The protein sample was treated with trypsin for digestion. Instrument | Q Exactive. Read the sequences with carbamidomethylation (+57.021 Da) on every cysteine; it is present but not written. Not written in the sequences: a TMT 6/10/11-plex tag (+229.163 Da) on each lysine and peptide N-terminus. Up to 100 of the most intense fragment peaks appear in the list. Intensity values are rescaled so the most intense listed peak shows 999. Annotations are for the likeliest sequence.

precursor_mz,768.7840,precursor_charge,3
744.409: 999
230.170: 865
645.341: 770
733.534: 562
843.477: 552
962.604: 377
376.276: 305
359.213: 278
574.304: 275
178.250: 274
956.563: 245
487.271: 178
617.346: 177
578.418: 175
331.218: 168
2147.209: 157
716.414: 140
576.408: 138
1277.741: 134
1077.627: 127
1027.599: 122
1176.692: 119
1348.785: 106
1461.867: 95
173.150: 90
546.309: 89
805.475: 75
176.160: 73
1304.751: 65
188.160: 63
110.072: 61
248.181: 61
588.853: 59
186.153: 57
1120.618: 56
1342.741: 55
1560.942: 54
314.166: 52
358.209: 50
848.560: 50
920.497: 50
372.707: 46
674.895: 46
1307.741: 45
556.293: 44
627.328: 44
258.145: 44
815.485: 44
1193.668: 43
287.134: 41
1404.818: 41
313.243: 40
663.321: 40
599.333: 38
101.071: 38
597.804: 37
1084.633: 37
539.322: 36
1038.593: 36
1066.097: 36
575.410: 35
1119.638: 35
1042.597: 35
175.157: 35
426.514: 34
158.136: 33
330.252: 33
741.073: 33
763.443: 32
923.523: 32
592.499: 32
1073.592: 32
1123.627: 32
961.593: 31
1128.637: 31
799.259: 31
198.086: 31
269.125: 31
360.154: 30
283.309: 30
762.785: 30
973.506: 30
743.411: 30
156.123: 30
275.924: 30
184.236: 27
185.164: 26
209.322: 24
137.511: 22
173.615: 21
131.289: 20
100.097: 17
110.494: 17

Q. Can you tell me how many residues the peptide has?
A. A total of 15 residues.

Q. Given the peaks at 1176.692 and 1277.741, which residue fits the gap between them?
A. Gap 101.049: threonine (T), residue mass 101.048.

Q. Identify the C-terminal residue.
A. K (lysine).

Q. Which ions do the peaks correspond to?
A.
376.28	y1
733.53	y2
848.56	y3
962.60	y4
1077.63	y5
539.32	y5++
1176.69	y6
588.85	y6++
1277.74	y7
1348.79	y8
674.90	y8++
1461.87	y9
1560.94	y10
359.21	b1
487.27	b2
574.30	b3
645.34	b4
744.41	b5
843.48	b6
956.56	b7
1027.60	b8
1128.64	b9
1342.74	b11
556.29	b3-H2O
627.33	b4-H2O
331.22	a1
546.31	a3
617.35	a4
716.41	a5
815.49	a6
762.79	parent-H2O+++
258.15	int(SAV)
269.13	int(QSA-H2O)
287.13	int(QSA)
101.07	Imm-Q
230.17	whole tag

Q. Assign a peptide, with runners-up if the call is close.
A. EQSAVVLATVDNDKK
Confidence: 0.99

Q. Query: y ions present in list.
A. y1, y2, y3, y4, y5, y6, y7, y8, y9 and y10.

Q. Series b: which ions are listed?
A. b1, b2, b3, b4, b5, b6, b7, b8, b9 and b11.

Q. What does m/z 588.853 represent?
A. m/z 588.853 = y6++; the last 6 residues (VDNDKK), charge 2+.